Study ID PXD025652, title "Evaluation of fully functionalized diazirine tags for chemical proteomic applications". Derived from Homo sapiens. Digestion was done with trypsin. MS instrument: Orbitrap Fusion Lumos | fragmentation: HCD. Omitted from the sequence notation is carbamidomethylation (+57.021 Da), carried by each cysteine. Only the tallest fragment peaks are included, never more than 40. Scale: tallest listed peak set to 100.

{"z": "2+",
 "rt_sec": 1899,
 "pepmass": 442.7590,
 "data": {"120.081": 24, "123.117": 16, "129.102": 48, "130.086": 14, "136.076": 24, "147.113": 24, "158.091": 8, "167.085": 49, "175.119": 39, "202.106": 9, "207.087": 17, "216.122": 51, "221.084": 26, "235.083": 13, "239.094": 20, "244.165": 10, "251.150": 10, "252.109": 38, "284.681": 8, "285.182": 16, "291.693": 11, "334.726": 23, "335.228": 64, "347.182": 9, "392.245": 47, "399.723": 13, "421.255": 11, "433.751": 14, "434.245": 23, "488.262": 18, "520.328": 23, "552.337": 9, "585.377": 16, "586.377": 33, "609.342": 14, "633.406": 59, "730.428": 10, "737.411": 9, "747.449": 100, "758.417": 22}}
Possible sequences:
  HNLVVFR (very strong)
Chemical formula: C41H65N13O9
Calculated mass: 883.5028 Da
Share of listed intensity explained: 37%
Bond coverage: 5 of 6
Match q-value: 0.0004
Protein's organism: Homo sapiens
Observed mass: 883.503 Da
Fragment ions: F immonium (120.081), y1-NH3 (158.091), y1 (175.119), b2-NH3 (235.083), b2 (252.109), b3-H2O (347.182), y3 (421.255), p-H2O 2+ (433.751), p-NH3 2+ (434.245), y4 (520.328), y5 (633.406), y6-NH3 (730.428), y6 (747.449)